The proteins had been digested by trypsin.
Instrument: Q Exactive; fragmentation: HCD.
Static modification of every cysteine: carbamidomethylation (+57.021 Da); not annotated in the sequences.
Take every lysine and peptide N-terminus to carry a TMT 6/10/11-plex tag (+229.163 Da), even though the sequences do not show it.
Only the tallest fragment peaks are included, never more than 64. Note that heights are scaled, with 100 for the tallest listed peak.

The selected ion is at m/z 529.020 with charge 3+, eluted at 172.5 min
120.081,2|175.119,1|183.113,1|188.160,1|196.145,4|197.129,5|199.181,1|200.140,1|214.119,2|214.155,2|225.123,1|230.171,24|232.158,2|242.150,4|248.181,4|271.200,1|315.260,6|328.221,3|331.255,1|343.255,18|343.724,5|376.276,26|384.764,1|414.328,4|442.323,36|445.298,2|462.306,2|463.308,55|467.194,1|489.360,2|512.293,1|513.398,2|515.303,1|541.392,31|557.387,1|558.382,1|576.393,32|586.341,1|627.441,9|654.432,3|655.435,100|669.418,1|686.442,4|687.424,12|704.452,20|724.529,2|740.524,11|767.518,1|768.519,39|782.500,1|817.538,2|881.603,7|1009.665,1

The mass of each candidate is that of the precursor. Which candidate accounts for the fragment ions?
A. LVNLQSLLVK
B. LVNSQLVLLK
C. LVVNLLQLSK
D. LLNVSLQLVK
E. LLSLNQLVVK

Answer C: LVVNLLQLSK. Matching the b and y ions to the spectrum gives 3 for A, 4 for B, 13 for C, 2 for D and 2 for E.

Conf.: very strong, 99%
Peak assignments: 655.435 [b4+]; 463.308 [y2+]; 768.519 [b5+]; 442.323 [b2+]; 576.393 [y3+]; 541.392 [b3+]; 376.276 [y1+]; 230.171 [intact tag]; 704.452 [y4+]; 343.255 [b1+]; 687.424 [y4-NH3+]; 740.524 [a5+]; 627.441 [a4+]; 881.603 [b6+]; 315.260 [a1+]; 343.724 [y4-H2O++]; 686.442 [y4-H2O+]; 414.328 [a2+]; 242.150 [int(LQ)]; 445.298 [y2-H2O+]; 214.119 [int(VN)]; 817.538 [y5+]; 214.155 [int(LQ-CO)]; 232.158 [y2++]; 513.398 [a3+]; 558.382 [y3-H2O+]; 1009.665 [b7+]